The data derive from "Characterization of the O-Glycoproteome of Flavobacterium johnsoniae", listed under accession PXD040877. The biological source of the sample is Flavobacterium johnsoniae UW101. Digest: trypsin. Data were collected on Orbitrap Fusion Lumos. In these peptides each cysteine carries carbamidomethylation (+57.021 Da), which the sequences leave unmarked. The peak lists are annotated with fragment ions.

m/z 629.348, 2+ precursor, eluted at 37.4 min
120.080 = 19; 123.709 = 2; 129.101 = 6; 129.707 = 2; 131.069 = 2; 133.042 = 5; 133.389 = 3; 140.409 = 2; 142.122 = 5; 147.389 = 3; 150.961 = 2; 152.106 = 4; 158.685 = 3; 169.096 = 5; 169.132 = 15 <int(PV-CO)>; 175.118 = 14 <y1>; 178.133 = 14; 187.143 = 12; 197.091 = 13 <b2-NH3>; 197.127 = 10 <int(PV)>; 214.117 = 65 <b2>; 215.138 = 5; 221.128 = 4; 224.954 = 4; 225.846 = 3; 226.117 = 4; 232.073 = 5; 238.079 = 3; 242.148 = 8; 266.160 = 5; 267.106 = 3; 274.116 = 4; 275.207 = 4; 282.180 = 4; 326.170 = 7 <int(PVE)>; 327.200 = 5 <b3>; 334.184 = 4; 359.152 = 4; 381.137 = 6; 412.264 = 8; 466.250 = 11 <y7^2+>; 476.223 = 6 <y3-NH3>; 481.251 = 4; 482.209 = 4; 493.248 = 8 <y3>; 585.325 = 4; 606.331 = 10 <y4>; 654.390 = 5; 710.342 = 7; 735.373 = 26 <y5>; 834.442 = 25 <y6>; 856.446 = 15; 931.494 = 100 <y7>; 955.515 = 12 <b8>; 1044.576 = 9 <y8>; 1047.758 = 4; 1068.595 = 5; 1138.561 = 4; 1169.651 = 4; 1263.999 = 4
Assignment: VNLPVEIW[Trp->Kynurenin]QR
Match confidence: 90%
Explained intensity: 60%
Protein: Aminopeptidase N-like protein peptidase family M1 (Fjoh_3437, A5FEB2)
Protein's organism: Flavobacterium johnsoniae
Precursor neutral mass: 1256.681 Da